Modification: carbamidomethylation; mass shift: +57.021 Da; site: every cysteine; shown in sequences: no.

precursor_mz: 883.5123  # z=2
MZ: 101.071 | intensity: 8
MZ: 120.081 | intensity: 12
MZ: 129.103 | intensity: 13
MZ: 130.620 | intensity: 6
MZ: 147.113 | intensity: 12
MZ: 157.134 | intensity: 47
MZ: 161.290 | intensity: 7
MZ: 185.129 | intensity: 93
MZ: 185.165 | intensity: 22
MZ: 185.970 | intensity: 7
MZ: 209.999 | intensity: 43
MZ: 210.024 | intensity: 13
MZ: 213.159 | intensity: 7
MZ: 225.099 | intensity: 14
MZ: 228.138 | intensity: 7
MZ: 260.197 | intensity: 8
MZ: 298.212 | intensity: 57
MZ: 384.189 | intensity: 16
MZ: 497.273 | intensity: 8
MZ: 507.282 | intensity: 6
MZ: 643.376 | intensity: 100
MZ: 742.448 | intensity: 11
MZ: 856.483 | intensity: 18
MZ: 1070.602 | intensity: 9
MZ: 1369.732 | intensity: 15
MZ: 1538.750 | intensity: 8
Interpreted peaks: 147.113 y1 +K; 260.197 y2 +I; 643.376 y6; 742.448 y7 +V; 856.483 y8 +N; 1070.602 y10 +TL; 1369.732 y13 +NGQ; 185.129 b2 +AI; 298.212 b3 +L; 129.103 y1-H2O; 157.134 a2; 185.165 internal LV-CO; 213.159 internal LV; 384.189 internal PSAQ; 497.273 internal PSAQI; 101.071 immonium Q
What it could be:
#1 AILVNGQTLNVPSAQIK (confident)
Formula: C78H136N22O24; Theoretical neutral mass: 1765.0098 Da; Explained intensity: 78%; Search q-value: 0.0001; Source protein: Small ribosomal subunit protein uS4 (rpsD, Q0K644); Position in protein: 123-139; Residues the ladder does not order: A1-I2, N5-Q7, T8-L9, P12-Q15

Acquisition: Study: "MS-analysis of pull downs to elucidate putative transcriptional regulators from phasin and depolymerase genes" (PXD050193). The sample is from Cupriavidus necator H16. Conditions of this sample: strain: Re2058/pCB113 (derived from H16); material: promoter pull-down eluate from crude protein extract; medium: mineral salts medium with canola oil and urea; treatment: promoter DNA pull-down. Digestion: trypsin. The instrument in this experiment was Q Exactive HF. Processing: isotope clusters collapsed and converted to charge 1; other peaks left as measured.